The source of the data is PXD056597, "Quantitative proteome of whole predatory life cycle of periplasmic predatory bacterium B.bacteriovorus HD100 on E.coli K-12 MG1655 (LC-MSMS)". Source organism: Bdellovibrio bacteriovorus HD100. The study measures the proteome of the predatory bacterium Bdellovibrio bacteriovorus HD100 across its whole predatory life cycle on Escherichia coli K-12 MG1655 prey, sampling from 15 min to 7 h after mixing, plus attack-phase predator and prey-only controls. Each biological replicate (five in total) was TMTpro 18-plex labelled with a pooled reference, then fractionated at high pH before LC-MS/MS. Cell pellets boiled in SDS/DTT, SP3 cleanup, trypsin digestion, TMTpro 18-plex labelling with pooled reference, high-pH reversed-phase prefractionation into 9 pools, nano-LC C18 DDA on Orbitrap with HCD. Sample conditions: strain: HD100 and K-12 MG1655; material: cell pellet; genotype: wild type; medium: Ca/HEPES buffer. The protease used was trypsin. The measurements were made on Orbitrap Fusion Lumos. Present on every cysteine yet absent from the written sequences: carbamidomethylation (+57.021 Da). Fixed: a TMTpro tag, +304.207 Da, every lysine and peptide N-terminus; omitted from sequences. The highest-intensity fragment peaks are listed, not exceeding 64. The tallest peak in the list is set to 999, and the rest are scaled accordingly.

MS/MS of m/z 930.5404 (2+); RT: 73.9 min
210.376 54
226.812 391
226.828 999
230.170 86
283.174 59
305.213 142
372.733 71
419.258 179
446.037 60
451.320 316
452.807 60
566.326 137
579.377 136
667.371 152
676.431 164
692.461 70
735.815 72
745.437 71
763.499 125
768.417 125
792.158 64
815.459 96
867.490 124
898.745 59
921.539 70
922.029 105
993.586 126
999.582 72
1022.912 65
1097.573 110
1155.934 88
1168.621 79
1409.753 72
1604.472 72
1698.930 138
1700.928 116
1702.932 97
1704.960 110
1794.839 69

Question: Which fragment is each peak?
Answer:
451.32 y1 +K
579.38 y2 +Q
692.46 y3 +L
763.50 y4 +A
993.59 y6 +TE
419.26 b1 +N
566.33 b2 +F
667.37 b3 +T
768.42 b4 +T
867.49 b5 +V
1097.57 b7 +TE
1168.62 b8 +A
1409.75 b10 +LQ
921.54 precursor-H2O 2+
922.03 precursor-NH3 2+
305.21 tag ion

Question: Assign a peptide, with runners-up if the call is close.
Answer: NFTTVTEALQK
Estimated probability: 0.99
Competing matches: none